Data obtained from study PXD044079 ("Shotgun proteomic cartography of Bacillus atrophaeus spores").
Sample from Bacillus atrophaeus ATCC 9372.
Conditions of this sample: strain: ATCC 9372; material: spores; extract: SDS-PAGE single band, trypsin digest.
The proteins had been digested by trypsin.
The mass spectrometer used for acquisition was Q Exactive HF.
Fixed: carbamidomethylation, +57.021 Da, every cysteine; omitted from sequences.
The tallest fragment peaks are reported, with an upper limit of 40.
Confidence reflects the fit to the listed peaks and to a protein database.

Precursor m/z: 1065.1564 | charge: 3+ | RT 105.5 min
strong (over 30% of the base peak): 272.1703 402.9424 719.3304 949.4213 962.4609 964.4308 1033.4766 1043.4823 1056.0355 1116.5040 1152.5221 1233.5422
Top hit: AELEGDIYAPSAIAFDEHSNTPVEMTEEK
ID confidence: about even
Observed mass: 3192.447 Da
Fragment annotation:
mz,ion
1233.5422,y22^2
962.4609,b9
1116.5040,b21^2